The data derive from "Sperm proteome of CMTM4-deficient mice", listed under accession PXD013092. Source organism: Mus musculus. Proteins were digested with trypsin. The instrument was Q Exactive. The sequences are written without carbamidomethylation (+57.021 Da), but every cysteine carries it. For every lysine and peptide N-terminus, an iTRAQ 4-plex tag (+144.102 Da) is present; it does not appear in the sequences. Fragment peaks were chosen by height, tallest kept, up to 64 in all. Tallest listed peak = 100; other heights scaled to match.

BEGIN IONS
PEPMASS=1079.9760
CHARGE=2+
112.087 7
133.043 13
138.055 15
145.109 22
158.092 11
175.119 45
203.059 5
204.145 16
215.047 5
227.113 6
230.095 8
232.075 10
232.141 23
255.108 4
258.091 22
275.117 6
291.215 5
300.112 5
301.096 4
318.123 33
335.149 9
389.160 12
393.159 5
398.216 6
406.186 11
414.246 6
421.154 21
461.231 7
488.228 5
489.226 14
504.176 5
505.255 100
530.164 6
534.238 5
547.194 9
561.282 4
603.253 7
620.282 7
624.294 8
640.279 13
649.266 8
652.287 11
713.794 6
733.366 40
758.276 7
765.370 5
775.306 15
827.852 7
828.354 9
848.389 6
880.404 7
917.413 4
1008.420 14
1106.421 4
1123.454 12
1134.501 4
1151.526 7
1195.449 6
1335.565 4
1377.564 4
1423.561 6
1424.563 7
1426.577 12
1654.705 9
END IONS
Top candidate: SPCYIDRDCDLDVACR
Posterior probability: 0.99
Could also be: nothing close
Mods: only the fixed ones
Chemical formula: C84[13C]3H139N26[15N]O31S3
Precursor mass error: +0.5 ppm
Matched intensity: 82%
Cleavages seen: 14 of 15
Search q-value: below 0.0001
Precursor neutral mass: 2157.937 Da
Residues the ladder does not order: P2-C3
Labelled peaks:
  175.119 y(1)
  335.149 y(2)
  406.186 y(3)
  505.255 y(4)
  620.282 y(5)
  733.366 y(6)
  848.389 y(7)
  1008.420 y(8)
  1123.454 y(9)
  640.279 y(10)++
  232.141 b(1)
  489.226 b(3)
  652.287 b(4)
  765.370 b(5)
  880.404 b(6)
  1151.526 b(8)
  1426.577 b(10)
  713.794 b(10)++
  1654.705 b(12)
  827.852 b(12)++
  158.092 y(1)-NH3
  318.123 y(2)-NH3
  389.160 y(3)-NH3
  488.228 y(4)-NH3
  603.253 y(5)-NH3
  1106.421 y(9)-NH3
  1134.501 b(8)-NH3
  204.145 a(1)
  461.231 a(3)
  624.294 a(4)
  230.095 int(PC-CO)
  232.075 int(AC)
  258.091 int(PC)
  421.154 int(PCY)
  504.176 int(DCDL)
  534.238 int(PCYI)
  547.194 int(DRDC)
  649.266 int(PCYID)
  112.087 R-NH3 immonium
  133.043 C(cam) immonium
  145.109 tag ion
  828.354 b(12)++ isotope